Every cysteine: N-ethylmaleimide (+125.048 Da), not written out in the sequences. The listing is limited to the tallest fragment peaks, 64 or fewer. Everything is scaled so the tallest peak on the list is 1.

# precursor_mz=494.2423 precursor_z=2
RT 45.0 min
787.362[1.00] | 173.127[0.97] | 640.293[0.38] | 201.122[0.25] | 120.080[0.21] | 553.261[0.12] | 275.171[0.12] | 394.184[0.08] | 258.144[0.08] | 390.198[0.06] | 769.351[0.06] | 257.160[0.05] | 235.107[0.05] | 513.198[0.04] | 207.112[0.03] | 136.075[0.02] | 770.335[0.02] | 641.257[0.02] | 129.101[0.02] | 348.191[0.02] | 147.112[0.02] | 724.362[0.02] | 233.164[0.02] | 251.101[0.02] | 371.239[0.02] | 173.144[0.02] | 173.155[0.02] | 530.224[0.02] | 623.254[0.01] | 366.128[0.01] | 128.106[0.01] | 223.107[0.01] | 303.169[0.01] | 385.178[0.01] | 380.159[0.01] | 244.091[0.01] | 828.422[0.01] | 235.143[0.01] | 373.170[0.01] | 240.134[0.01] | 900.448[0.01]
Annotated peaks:
147.112: y1+ +K
275.171: y2+ +Q
390.198: y3+ +D
553.261: y4+ +Y
640.293: y5+ +S
787.362: y6+ +F
394.184: y6++
900.448: y7+ +L
201.122: b2+ +SL
348.191: b3+ +F
129.101: y1-H2O+
257.160: y2-H2O+
258.144: y2-NH3+
373.170: y3-NH3+
769.351: y6-H2O+
770.335: y6-NH3+
385.178: y6-H2O++
173.127: a2+
207.112: int. FS-CO
223.107: int. SY-CO
235.107: int. FS
244.091: int. DQ
251.101: int. SY
366.128: int. SYD
513.198: int. FSYD
120.080: F immonium
136.075: Y immonium
Sequence: SLFSYDQK
Match confidence: high, 99%
Monoisotopic mass: 986.4709 Da; Intensity explained: 95%; Bond coverage: 7 of 7; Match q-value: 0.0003; Measured neutral mass: 986.470 Da

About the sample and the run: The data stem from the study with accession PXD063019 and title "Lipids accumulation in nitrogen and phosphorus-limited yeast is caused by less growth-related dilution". Species listed for the study: Yarrowia lipolytica and Rhodotorula toruloides. Recorded for this sample: strain: IFO0880; material: cells; method: label-free data-dependent acquisition, Orbitrap Fusion Lumos. The proteins underwent trypsin digestion. Fragmentation was carried out by HCD.